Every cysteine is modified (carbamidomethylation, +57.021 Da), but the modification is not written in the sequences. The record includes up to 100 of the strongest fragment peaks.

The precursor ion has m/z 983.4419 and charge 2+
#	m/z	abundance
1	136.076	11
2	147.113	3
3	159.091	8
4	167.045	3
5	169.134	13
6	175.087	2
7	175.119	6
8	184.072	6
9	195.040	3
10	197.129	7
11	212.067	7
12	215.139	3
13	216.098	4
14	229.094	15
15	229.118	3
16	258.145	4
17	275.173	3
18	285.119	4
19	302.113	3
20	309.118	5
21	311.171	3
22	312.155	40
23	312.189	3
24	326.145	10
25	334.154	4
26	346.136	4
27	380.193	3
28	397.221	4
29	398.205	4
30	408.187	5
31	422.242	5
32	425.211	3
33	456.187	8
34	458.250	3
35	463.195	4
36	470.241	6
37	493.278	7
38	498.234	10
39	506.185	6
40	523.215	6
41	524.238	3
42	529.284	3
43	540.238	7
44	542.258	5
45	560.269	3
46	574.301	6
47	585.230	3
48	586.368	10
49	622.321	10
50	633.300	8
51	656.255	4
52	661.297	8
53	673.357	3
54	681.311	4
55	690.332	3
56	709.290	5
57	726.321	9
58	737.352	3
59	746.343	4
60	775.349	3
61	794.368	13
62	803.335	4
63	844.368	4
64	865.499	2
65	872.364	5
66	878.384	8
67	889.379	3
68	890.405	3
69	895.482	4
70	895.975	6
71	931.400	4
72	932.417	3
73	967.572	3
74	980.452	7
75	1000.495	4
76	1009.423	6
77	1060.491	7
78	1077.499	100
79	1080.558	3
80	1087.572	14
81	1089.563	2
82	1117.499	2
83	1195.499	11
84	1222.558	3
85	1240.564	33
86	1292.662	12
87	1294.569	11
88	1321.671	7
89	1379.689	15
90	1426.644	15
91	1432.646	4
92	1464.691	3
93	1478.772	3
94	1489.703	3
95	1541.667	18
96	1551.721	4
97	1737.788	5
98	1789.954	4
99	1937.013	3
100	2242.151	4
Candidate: NNPVDWYPWGDEAFQK [99%]
Modified residues: none; Formula: C92H120N22O27; Theoretical neutral mass: 1964.8693 Da; Matched intensity: 59%; Species: Nematostella vectensis; Observed mass: 1964.869 Da; Order taken from the database: none
Assigned peaks: immonium Y at 136.076 | y1 at 147.113 | immonium W at 159.091 | internal PV-CO at 169.134 | internal PV at 197.129 | b2-NH3 at 212.067 | b2 at 229.094 | y2-NH3 at 258.145 | y2 at 275.173 | internal DW at 302.113 | b3-NH3 at 309.118 | internal NPV at 311.171 | internal PVD at 312.155 | b3 at 326.145 | a4 at 397.221 | b4-NH3 at 408.187 | y3 at 422.242 | b4 at 425.211 | internal PWGD at 456.187 | y4 at 493.278 | internal PVDW at 498.234 | b5-NH3 at 523.215 | b5 at 540.238 | internal PWGDE at 585.230 | y5 at 622.321 | internal PVDWY at 661.297 | b6-NH3 at 709.290 | b6 at 726.321 | y6 at 737.352 | y7 at 794.368 | b7-NH3 at 872.364 | b7 at 889.379 | y8 at 980.452 | y9 at 1077.499 | y10-H2O at 1222.558 | y10 at 1240.564 | y11 at 1426.644 | y12 at 1541.667 | y14 at 1737.788

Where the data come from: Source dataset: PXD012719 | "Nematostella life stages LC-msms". The sample comes from Nematostella vectensis. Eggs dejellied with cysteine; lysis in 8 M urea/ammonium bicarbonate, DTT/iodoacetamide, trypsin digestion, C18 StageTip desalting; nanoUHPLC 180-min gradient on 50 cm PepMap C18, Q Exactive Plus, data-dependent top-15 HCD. Enzyme used for proteolysis: trypsin. Note that fragments of known charge are reported as if singly charged.